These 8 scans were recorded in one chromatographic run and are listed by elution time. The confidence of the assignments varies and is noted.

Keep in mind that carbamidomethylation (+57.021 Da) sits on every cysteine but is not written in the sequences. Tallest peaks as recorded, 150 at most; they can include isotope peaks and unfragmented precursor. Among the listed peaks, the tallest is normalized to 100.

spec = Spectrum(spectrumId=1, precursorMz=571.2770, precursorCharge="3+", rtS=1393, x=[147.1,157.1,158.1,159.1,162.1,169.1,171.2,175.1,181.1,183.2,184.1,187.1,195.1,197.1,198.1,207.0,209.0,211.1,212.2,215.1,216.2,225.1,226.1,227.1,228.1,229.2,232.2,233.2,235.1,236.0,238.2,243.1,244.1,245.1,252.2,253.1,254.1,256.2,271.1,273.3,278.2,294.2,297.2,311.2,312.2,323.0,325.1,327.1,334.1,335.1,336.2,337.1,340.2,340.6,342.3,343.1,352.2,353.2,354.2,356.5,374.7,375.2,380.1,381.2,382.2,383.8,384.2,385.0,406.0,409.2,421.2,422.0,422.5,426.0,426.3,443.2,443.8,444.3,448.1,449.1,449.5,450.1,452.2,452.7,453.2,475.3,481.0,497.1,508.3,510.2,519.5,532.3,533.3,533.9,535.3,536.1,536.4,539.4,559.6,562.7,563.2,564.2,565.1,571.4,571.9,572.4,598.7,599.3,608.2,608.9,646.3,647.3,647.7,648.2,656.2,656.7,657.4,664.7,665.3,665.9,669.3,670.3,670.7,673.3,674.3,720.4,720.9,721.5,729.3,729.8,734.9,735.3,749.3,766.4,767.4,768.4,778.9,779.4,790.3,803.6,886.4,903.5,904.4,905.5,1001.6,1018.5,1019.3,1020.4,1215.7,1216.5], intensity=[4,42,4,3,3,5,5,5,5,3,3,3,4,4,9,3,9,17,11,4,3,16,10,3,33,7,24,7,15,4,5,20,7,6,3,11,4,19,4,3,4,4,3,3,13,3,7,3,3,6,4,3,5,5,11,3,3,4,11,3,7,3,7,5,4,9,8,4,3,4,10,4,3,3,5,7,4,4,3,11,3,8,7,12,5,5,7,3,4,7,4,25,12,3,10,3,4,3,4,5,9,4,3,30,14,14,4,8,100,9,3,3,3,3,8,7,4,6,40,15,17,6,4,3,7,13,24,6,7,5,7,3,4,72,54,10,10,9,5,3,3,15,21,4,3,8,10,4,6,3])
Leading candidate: DEPGGAPAGGSEDGIRVK [45%]; alternatively something else [55%]
Ions assigned: 228.1 y2-H2O, 669.3 y6-H2O, 903.5 y8, 342.3 b3, 449.1 b11^2, 670.3 y6-H2O 13C, 147.1 y1

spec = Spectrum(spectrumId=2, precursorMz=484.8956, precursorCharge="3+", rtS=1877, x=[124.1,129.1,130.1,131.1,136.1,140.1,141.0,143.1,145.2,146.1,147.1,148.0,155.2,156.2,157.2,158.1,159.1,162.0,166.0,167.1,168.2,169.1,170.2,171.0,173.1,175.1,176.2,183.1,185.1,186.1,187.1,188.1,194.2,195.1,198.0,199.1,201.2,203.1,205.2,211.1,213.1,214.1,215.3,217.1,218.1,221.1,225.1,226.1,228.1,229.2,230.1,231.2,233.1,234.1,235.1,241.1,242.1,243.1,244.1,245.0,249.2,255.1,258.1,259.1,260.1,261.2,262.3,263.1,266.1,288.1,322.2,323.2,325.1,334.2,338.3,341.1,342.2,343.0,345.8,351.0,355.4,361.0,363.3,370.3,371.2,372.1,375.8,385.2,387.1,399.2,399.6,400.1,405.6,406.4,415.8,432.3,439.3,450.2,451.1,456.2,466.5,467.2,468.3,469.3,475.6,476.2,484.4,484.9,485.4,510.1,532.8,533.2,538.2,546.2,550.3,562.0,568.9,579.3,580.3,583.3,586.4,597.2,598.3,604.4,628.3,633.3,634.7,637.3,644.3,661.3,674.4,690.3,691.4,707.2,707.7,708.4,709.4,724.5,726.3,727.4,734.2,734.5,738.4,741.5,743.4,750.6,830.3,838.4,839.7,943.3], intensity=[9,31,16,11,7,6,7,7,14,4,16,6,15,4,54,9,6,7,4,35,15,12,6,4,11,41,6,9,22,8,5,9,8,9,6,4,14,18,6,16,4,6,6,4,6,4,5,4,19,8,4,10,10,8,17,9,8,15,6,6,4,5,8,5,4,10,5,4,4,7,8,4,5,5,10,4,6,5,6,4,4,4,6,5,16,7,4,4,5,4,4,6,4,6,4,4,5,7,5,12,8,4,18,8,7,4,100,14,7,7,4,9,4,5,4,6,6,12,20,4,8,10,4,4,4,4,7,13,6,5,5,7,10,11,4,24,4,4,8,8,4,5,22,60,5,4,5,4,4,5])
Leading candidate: SPPPMLSDHQTDK [85%]; alternatively something else [15%]
Calculated mass: 1451.6715 Da | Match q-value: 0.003 | From protein: SecA DEAD-like N-terminal domain-containing protein (AB1Y20_003044, A0AB34J9Q0) | Position in protein: 1030-1042
Ions assigned: 157.2 a2, 167.1 b2-H2O, 129.1 y1-H2O, 185.1 b2, 147.1 y1, 586.4 y10^2, 510.1 b5, 363.3 y3, 830.3 y7, 743.4 y6, 943.3 y8, 628.3 y5, 415.8 y7^2

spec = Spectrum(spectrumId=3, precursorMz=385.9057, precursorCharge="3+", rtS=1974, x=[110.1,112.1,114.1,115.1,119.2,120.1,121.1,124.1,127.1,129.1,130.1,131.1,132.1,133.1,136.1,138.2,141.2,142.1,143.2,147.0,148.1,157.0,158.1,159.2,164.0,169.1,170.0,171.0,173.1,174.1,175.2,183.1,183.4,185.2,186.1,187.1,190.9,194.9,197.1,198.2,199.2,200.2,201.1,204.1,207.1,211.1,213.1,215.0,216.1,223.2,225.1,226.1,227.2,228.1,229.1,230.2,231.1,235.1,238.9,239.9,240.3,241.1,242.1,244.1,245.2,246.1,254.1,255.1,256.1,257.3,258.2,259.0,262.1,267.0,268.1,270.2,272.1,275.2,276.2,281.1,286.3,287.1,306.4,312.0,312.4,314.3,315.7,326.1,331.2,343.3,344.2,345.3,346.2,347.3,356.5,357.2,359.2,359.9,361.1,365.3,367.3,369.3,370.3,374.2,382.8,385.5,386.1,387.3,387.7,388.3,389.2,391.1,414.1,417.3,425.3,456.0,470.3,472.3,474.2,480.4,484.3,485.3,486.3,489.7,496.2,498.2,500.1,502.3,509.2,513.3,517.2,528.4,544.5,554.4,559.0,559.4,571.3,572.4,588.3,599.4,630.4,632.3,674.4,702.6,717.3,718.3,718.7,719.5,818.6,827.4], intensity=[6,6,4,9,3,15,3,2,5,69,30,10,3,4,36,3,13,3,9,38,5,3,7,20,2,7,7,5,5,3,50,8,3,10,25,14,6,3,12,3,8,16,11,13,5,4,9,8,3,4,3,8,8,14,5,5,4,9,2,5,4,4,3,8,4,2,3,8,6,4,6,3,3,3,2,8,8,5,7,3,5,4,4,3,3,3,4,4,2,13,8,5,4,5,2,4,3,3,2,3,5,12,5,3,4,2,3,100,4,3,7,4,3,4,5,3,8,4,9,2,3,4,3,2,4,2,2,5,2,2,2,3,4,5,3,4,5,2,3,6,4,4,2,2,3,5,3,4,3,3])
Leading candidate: SALISVLLSPR [20%]; alternatively SALRKRPAAGK at M+1 [15%]; alternatively something else [65%]
More than one peptide fits the precursor and some of the fragments.
Ions assigned for the first candidate: 175.2 y1, 159.2 b2, 272.1 y2 or b3, 244.1 a3, 158.1 y1-NH3, 571.3 b6, 359.2 y3, 572.4 b6 13C

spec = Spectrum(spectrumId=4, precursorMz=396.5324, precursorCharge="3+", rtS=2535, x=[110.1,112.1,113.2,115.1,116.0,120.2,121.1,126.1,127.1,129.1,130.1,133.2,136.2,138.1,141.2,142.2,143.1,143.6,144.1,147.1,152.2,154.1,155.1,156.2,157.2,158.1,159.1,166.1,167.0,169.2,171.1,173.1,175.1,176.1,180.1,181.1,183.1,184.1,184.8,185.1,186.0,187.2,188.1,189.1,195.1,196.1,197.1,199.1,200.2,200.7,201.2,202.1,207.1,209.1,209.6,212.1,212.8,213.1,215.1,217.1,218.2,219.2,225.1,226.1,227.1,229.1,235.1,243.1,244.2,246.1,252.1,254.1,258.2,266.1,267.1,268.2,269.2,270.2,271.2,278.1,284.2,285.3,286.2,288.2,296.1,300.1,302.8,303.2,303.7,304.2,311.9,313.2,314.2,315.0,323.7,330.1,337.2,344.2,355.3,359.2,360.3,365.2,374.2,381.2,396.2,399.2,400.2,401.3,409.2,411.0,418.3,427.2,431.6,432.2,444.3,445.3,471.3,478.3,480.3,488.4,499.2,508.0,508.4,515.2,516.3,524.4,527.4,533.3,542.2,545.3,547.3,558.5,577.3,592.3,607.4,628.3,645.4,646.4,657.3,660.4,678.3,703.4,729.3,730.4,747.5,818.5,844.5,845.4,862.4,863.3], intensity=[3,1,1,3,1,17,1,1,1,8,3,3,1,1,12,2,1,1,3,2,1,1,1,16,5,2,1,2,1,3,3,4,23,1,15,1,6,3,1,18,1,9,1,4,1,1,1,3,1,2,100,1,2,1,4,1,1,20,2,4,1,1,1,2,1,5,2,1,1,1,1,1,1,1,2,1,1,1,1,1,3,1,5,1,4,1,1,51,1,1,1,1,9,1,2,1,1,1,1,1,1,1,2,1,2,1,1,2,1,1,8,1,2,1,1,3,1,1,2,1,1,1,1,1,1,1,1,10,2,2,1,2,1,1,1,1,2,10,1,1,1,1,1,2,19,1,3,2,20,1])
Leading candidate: RRGEGEEAGAR [70%]; alternatively something else [30%]
Ions assigned: 303.2 y3, 175.1 y1, 129.1 a1, 286.2 y3-NH3

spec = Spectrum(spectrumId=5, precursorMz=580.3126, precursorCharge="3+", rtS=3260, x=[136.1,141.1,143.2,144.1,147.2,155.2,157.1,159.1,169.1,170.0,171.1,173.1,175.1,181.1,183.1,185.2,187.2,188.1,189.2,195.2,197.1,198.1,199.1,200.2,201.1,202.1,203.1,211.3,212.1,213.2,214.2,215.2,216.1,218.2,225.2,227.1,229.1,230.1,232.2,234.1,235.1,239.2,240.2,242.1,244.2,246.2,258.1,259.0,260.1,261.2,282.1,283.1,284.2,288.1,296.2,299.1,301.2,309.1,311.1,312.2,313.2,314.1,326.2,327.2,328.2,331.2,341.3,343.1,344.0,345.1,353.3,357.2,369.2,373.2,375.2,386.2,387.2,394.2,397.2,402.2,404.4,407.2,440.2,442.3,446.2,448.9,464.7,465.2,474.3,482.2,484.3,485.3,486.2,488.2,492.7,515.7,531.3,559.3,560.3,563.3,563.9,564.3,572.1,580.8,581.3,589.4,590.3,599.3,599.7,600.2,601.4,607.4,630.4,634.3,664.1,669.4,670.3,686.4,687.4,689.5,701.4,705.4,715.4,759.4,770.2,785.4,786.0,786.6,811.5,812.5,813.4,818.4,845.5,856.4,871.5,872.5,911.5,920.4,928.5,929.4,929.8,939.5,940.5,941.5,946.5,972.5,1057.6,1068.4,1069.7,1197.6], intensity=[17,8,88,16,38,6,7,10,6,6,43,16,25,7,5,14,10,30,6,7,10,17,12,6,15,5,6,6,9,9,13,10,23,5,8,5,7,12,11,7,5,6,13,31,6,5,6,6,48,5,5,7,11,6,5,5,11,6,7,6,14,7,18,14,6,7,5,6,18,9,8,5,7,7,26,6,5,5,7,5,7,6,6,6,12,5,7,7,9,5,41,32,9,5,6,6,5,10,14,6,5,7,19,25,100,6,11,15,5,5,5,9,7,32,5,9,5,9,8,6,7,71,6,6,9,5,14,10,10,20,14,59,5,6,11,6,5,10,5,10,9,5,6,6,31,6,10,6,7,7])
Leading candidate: unknown

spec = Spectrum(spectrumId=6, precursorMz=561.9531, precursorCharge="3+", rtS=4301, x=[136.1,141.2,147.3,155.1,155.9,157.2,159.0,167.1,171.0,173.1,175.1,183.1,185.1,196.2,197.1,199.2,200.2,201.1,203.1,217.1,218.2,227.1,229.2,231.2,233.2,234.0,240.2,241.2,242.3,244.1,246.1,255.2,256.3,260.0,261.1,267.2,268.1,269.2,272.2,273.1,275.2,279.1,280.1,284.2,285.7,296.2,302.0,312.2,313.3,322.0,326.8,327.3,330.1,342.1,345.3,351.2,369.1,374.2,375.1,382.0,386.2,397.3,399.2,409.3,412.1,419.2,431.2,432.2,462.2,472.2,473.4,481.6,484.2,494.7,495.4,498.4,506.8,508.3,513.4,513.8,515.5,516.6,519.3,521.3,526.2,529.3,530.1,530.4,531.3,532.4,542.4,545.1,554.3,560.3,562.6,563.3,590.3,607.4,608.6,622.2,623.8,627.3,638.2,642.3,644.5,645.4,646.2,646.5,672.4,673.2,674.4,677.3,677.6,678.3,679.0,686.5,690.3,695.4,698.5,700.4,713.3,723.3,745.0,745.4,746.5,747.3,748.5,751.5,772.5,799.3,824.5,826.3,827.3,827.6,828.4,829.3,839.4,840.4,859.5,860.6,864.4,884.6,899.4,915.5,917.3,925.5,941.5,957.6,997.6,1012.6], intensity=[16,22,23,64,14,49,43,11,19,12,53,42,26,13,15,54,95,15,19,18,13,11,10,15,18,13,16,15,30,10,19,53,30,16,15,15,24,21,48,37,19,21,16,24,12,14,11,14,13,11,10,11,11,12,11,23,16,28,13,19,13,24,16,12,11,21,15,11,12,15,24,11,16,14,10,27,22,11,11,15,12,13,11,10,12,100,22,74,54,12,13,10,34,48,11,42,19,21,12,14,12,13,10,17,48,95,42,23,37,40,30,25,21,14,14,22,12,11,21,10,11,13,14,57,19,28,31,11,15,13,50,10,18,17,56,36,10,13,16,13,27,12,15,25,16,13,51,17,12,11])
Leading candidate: not identified

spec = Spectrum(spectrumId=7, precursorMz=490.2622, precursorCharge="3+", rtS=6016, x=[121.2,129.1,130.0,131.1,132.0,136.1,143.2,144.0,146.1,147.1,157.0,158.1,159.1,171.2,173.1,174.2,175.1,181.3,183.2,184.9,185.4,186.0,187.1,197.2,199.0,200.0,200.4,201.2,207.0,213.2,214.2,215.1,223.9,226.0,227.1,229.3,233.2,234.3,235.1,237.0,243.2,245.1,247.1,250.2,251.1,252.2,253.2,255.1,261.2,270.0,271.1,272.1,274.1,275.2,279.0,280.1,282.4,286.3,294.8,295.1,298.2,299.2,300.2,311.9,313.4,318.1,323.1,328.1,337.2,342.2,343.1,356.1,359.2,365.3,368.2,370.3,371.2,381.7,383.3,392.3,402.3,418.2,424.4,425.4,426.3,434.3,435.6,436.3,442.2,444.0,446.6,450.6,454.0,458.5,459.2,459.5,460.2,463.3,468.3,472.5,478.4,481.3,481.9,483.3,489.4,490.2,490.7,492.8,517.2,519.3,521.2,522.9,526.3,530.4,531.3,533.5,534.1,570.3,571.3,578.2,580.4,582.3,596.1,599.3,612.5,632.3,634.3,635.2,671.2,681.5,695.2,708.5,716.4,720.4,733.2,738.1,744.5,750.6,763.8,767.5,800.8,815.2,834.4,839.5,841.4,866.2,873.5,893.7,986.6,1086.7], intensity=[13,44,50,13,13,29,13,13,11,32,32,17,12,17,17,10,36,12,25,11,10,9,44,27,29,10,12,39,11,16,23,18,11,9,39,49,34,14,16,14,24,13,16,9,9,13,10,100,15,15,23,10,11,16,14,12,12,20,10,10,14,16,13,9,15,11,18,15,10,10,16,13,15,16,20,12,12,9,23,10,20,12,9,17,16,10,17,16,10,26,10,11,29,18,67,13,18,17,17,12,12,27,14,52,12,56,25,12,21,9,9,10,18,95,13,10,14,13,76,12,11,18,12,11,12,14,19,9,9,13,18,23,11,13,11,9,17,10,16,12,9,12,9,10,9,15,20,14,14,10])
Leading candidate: unassigned

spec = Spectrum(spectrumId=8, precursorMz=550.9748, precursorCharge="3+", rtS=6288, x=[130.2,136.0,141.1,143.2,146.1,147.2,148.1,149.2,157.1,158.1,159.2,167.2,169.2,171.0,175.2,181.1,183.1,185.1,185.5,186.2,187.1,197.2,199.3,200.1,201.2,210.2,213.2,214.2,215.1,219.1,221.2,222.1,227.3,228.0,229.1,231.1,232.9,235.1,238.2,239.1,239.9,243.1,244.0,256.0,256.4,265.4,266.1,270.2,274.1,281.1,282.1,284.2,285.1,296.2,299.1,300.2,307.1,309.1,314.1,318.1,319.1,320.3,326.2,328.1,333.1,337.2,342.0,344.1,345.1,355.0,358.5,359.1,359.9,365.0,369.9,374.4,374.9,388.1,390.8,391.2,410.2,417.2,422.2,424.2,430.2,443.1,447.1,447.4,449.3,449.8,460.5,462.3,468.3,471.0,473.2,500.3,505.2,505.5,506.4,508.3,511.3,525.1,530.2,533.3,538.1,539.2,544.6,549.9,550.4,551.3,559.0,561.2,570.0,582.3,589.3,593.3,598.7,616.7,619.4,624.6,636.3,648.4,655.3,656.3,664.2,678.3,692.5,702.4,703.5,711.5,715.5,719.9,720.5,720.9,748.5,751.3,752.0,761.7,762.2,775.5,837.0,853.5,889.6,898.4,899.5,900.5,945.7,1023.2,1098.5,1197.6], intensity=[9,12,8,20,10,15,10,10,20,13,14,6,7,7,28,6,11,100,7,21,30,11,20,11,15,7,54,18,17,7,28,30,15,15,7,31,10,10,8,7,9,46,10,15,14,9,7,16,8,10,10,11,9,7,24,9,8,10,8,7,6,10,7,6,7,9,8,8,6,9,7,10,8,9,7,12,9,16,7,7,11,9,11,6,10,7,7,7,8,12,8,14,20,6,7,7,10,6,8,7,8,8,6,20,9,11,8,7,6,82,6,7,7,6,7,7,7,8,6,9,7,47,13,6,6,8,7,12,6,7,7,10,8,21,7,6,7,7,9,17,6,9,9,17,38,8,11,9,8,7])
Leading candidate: no reliable match

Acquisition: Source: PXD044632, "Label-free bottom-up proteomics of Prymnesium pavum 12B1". The sample was taken from Prymnesium parvum. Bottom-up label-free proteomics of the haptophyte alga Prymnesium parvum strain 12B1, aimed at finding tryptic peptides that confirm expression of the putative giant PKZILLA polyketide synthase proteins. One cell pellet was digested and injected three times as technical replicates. Sample details: strain: 12B1; material: lyophilized cell pellet; extract: tryptic peptides (urea/SDS lysate). Digestion enzyme: trypsin. The spectra come from Orbitrap Fusion, and fragmentation was by HCD. Fragment m/z values are accurate only to about 0.5.